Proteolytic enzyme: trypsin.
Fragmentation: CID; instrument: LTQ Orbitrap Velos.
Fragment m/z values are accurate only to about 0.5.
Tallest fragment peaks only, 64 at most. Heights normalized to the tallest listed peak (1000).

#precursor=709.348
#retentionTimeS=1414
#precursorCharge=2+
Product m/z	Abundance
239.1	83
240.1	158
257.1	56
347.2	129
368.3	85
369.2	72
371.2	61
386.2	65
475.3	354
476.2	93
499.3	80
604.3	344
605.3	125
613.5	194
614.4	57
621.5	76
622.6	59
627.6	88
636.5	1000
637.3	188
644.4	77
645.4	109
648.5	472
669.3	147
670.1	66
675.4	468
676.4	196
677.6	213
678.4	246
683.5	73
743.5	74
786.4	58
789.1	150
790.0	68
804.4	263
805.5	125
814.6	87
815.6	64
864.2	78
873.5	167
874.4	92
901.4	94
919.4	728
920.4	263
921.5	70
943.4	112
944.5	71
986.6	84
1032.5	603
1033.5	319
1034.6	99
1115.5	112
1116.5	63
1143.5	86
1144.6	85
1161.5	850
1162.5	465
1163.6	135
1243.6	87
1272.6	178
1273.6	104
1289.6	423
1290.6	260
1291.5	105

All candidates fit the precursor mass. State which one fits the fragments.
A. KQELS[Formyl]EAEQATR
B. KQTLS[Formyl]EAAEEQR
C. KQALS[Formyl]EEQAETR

(A)

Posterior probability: 0.90
Marked peaks:
239.1 b2-H2O
240.1 b2-NH3
257.1 b2
347.2 y3
368.3 b3-H2O
386.2 b3
475.3 y4
476.2 y4 isotope
499.3 b4
604.3 y5
605.3 y5 isotope
614.4 b5
636.5 y11-H2O 2+
645.4 y11 2+
675.4 y6
676.4 y6 isotope
743.5 b6
804.4 y7
805.5 y7 isotope
901.4 y8-H2O
919.4 y8
920.4 y8 isotope
943.4 b8
944.5 b8 isotope
1032.5 y9
1033.5 y9 isotope
1143.5 y10-H2O
1161.5 y10
1162.5 y10 isotope
1243.6 b11
1272.6 y11-NH3
1273.6 y11-NH3 isotope
1289.6 y11
1290.6 y11 isotope